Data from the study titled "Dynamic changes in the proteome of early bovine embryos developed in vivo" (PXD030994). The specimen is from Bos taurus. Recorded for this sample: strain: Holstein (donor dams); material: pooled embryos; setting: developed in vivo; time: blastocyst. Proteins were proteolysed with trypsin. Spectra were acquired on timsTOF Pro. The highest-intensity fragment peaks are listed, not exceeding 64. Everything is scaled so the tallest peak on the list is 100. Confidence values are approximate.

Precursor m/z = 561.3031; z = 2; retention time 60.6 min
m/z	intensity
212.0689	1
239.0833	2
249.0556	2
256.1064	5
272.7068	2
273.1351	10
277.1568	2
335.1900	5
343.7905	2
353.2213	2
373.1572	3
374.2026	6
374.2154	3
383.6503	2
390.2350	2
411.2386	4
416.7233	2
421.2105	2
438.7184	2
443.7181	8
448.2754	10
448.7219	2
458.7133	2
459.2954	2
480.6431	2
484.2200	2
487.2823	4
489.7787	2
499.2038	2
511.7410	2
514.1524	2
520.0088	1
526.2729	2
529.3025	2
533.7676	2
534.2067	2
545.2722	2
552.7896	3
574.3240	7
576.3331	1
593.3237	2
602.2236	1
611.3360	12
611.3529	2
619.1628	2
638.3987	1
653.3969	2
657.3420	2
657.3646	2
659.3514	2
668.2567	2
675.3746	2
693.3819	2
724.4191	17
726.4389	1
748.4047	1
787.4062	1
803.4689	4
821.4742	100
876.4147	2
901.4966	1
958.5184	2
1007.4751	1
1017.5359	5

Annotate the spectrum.
335.1900 (y3) | 448.2754 (y4) | 611.3360 (y5) | 724.4191 (y6) | 821.4742 (y7) | 411.2386 (y7++) | 787.4062 (b6) | 593.3237 (y5-H2O) | 803.4689 (y7-H2O) | 273.1351 (a2) | 552.7896 (precursor-NH3++) | 374.2026 (int PLY) | 390.2350 (int LYL) | 574.3240 (int PLYLS)

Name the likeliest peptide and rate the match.
NWPLYLSTK (99%)

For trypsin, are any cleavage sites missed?
Zero missed sites.

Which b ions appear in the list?
b6.

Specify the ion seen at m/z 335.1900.
m/z 335.1900: y3, the last 3 residues (STK), charge 1+.

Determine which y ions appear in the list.
y3, y4, y5, y6 and y7.